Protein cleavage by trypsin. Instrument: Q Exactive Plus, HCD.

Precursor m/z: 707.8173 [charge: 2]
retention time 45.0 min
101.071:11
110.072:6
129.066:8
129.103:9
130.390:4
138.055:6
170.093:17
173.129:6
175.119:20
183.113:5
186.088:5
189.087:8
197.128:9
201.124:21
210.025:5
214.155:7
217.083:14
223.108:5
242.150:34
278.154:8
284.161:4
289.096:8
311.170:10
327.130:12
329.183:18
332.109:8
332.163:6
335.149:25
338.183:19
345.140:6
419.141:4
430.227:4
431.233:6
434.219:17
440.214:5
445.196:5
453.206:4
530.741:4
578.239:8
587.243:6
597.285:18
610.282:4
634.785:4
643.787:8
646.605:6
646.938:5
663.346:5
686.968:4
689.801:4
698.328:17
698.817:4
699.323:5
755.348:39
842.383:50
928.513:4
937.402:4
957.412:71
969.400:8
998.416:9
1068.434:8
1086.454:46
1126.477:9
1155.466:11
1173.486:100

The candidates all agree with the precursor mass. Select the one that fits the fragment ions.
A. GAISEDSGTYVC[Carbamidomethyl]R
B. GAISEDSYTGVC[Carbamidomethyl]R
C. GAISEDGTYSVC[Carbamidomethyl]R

A.

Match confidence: 0.99
Peak identities:
a2 101.071
b2 129.066
internal IS-CO 173.129
y1 175.119
internal IS-H2O 183.113
internal SE-CO 189.087
internal IS 201.124
a3 214.155
internal SE 217.083
b3 242.150
b4-H2O 311.170
b4 329.183
internal SED 332.109
y2 335.149
internal SEDS 419.141
y3 434.219
b5-H2O 440.214
internal ISED 445.196
y10-H2O++ 578.239
y10++ 587.243
y4 597.285
y11-H2O++ 634.785
y11++ 643.787
y5 698.328
precursor-H2O++ 698.817
precursor-H2O++ isotope 699.323
y6 755.348
y7 842.383
y8 957.412
y9-H2O 1068.434
y9 1086.454
y10-H2O 1155.466
y10 1173.486